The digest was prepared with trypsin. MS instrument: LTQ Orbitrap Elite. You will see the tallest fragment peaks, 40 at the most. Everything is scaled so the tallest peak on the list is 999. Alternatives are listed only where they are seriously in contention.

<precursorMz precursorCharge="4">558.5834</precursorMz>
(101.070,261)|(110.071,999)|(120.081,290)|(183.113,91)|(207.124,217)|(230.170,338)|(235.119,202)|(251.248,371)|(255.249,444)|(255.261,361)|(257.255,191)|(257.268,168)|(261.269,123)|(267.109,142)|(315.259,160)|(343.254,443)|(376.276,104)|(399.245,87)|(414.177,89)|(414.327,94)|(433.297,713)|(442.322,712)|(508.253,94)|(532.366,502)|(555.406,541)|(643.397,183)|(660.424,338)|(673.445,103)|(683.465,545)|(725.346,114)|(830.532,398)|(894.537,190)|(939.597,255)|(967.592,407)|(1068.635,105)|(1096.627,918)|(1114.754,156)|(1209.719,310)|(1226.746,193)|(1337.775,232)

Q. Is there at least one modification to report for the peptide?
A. Yes, record a TMT 6/10/11-plex tag on the N-terminus and a TMT 6/10/11-plex tag on K15.

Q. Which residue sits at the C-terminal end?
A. Lysine, i.e. K.

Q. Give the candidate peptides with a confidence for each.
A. [TMT6plex]-IVIQFHELQPHQVGK[TMT6plex]
Estimated probability: 0.99
Next best: -

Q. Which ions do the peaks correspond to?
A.
| m/z | ion |
|---|---|
| 376.28 | y1 |
| 433.30 | y2 |
| 532.37 | y3 |
| 660.42 | y4 |
| 399.25 | y5^2 |
| 894.54 | y6 |
| 343.25 | b1 |
| 442.32 | b2 |
| 555.41 | b3 |
| 683.47 | b4 |
| 830.53 | b5 |
| 967.59 | b6 |
| 1096.63 | b7 |
| 1209.72 | b8 |
| 1337.78 | b9 |
| 643.40 | y4-17 |
| 315.26 | a1 |
| 414.33 | a2 |
| 939.60 | a6 |
| 1068.64 | a7 |
| 207.12 | PH-28 internal |
| 235.12 | PH internal |
| 267.11 | HE internal |
| 414.18 | FHE internal |
| 508.25 | HELQ internal |
| 101.07 | imm(Q) |
| 110.07 | imm(H) |
| 120.08 | imm(F) |
| 230.17 | cleaved tag |

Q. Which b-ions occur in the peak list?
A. b1, b2, b3, b4, b5, b6, b7, b8 and b9.

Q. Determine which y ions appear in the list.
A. y1, y2, y3, y4, y5 and y6.

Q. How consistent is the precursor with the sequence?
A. theoretical_mz=558.5821; error=+2.4 ppm.